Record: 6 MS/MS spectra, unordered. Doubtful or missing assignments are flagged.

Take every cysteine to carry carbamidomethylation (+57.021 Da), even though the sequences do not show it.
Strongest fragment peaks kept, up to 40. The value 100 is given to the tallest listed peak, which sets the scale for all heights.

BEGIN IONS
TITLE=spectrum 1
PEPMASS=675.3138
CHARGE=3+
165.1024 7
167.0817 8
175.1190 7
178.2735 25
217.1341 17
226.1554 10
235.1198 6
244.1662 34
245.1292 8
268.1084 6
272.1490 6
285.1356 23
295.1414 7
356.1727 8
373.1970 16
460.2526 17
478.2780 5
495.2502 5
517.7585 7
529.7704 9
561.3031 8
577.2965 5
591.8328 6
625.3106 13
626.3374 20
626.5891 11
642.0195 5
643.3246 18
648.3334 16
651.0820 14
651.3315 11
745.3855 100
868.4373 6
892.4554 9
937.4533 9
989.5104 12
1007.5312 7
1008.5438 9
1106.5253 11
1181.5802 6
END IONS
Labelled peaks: 175.1190 y1; 460.2526 y4; 561.3031 y5; 648.3334 y6; 745.3855 y7; 373.1970 y7 2+; 892.4554 y8; 989.5104 y9; 285.1356 b2; 356.1727 b3; 643.3246 b6; 868.4373 b8; 272.1490 y5-H2O 2+; 529.7704 y10-H3PO4 2+; 625.3106 b6-H2O; 937.4533 b9-H3PO4; 517.7585 b10-H3PO4 2+; 1181.5802 b11-H3PO4; 217.1341 internal PF-CO; 245.1292 internal PF
Peptide call: FHALSSPQS(ph)PFPSTPTSR - very likely, 95%
Monoisotopic mass: 2022.9201 Da; Observed mass: 2022.920 Da

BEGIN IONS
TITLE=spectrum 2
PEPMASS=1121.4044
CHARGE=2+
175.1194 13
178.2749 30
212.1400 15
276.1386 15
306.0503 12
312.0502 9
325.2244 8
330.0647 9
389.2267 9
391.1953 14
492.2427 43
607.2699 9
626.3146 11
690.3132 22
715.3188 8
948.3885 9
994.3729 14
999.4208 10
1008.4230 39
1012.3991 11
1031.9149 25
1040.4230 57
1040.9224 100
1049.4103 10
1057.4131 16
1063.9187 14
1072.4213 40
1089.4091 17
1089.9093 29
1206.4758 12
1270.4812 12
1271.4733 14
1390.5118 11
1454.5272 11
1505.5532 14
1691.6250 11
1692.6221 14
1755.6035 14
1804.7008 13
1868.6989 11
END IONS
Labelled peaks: 175.1194 y1; 391.1953 y3; 492.2427 y4; 607.2699 y5; 1012.3991 y8; 1270.4812 y10; 276.1386 b2; 389.2267 b3; 690.3132 b6; 948.3885 y8-CH4SO; 994.3729 y8-H2O; 1206.4758 y10-CH4SO; 1454.5272 y12-H3PO4; 1868.6989 y16-H3PO4; 212.1400 b2-CH4SO; 325.2244 b3-CH4SO; 626.3146 b6-CH4SO; 1072.4213 precursor-H3PO4 2+; 1089.4091 precursor-CH4SO 2+; 1089.9093 precursor-CH4SO 2+ iso1; 1271.4733 y10 iso1
Peptide call: KM(ox)LGEDS(ph)DEEEEM(ox)DTSER - near certain, 99%
Monoisotopic mass: 2240.7974 Da; Observed mass: 2240.794 Da

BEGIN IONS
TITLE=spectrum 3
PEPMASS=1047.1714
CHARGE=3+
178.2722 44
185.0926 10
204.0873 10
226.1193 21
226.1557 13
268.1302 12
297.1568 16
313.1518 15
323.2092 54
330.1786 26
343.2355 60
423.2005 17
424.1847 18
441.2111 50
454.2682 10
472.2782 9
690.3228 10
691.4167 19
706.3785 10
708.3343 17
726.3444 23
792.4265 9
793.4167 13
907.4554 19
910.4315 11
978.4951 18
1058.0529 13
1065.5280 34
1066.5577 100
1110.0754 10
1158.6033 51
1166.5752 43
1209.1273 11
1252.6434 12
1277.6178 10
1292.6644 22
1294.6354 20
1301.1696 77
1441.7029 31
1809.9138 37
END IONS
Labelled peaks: 343.2355 y3; 472.2782 y4; 706.3785 y6; 793.4167 y7; 907.4554 y8; 978.4951 y9; 1065.5280 y10; 1166.5752 y11; 1294.6354 y12; 1441.7029 y13; 1809.9138 y17; 1066.5577 y20 2+; 1110.0754 y21 2+; 1158.6033 y22 2+; 1209.1273 y23 2+; 1252.6434 y24 2+; 1301.1696 y25 2+; 454.2682 y4-H2O; 1277.6178 y12-NH3; 1058.0529 y20-NH3 2+; 1292.6644 y25-NH3 2+; 226.1193 b3-H3PO4; 313.1518 b4-H3PO4; 441.2111 b5-H3PO4; 726.3444 b8-H3PO4; 910.4315 b10-H3PO4; 185.0926 internal PS; 226.1557 internal PK; 323.2092 internal PPK
Peptide call: GS(ph)VSQPSTPSPPKPTGIFQTSANSSFEPVK - toss-up, 55% / GSVS(ph)QPSTPSPPKPTGIFQTSANSSFEPVK - toss-up, 45%
The site of the modification is ambiguous.
Observed mass: 3138.492 Da

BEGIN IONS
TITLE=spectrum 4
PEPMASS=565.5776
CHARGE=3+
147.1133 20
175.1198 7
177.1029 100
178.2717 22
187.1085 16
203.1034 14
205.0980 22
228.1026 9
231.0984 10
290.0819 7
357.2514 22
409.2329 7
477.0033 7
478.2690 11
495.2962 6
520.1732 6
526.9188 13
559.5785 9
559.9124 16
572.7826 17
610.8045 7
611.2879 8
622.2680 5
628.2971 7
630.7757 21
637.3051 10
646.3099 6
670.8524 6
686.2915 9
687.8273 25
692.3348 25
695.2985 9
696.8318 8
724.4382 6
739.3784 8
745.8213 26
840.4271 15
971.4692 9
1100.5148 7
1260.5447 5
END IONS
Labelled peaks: 147.1133 y1; 357.2514 y3; 611.2879 y5; 739.3784 y6; 840.4271 y7; 971.4692 y8; 1100.5148 y9; 1260.5447 y10; 630.7757 y10 2+; 695.2985 y11 2+; 745.8213 y12 2+; 205.0980 b2; 622.2680 y10-NH3 2+; 646.3099 y11-H3PO4 2+; 686.2915 y11-H2O 2+; 696.8318 y12-H3PO4 2+; 177.1029 a2; 559.5785 precursor-H2O 3+; 203.1034 internal TE-CO; 231.0984 internal TE; 290.0819 internal EC; 520.1732 internal TECE; 559.9124 precursor-H2O 3+ iso1
Peptide call: GFTECEMTKSS(ph)PLK - likely, 75% / GFTECEMTKS(ph)SPLK - long shot, 20%
The site of the modification is ambiguous.
Observed mass: 1693.711 Da

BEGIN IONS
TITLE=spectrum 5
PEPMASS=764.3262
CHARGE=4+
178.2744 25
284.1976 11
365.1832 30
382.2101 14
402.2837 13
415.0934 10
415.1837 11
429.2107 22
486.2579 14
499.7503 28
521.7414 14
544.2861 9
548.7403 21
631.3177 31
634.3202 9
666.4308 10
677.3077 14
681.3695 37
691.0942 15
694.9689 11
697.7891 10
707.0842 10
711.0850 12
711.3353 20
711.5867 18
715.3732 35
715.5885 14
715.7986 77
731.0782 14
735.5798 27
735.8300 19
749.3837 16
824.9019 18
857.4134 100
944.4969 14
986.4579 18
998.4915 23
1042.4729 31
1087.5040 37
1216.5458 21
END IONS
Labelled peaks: nothing assigned
Peptide call: unknown
Observed mass: 3053.276 Da

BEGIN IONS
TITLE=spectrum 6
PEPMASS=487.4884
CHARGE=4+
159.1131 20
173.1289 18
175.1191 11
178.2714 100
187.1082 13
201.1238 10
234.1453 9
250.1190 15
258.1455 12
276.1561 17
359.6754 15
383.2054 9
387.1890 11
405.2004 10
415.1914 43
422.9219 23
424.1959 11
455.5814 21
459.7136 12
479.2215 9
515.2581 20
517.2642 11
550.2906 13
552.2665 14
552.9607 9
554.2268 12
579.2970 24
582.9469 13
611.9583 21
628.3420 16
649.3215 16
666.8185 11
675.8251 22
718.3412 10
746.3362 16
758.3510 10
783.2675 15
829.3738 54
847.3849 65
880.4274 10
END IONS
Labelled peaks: nothing assigned
Peptide call: unknown
Observed mass: 1945.924 Da

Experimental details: Organisms in this study: Saccharomyces cerevisiae and Homo sapiens. The peptides were measured on Orbitrap Fusion Lumos.